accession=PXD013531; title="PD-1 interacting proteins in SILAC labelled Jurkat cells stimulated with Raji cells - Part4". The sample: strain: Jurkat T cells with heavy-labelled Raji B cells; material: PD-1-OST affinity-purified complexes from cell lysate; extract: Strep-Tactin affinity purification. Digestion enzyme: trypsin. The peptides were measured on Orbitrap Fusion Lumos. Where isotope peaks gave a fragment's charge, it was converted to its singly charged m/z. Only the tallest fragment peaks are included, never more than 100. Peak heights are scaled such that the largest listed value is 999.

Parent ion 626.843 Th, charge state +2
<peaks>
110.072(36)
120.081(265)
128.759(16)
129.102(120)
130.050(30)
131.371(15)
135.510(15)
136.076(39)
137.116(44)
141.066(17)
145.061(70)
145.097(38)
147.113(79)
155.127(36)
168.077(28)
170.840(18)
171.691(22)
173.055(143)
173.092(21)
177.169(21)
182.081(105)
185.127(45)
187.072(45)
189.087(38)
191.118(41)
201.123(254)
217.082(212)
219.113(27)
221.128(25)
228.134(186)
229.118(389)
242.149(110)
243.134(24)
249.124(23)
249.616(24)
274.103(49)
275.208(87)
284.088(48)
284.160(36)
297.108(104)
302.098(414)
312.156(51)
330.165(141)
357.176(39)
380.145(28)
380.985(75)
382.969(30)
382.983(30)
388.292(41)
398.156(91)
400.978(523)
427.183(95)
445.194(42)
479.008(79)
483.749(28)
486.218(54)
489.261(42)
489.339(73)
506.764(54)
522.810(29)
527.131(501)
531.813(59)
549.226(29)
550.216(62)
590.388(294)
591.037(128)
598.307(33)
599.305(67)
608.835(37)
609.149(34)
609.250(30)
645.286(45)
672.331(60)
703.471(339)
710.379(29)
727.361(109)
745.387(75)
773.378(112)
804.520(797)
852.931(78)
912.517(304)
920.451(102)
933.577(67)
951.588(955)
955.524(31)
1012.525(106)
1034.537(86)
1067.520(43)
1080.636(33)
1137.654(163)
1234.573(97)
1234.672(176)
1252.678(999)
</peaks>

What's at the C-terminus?
K (lysine).

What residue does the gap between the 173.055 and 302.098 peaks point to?
Subtraction gives 129.043, which matches the residue mass of glutamate (E) (129.043).

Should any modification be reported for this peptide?
No modification to report.

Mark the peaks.
1252.678 [prec], 951.588 [y8], 804.520 [y7], 302.098 [b3], 703.471 [y6], 590.388 [y5], 120.081 [Imm-F], 1137.654 [y10], 173.055 [b2], 129.102 [y1-H2O], 275.208 [y2], 147.113 [y1], 489.339 [y4], 145.061 [a2], 933.577 [y8-H2O], 550.216 [b5], 531.813 [y9-H2O^2+], 274.103 [a3], 284.088 [b3-H2O], 645.286 [b6-H2O], 388.292 [y3], 1080.636 [y9]

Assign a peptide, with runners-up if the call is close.
DGEFTLTTLKK, secure

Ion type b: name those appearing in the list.
b2, b3 and b5.

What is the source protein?
PALM2-AKAP2 fusion protein (PALM2AKAP2, Q9Y2D5), residues 396 to 406.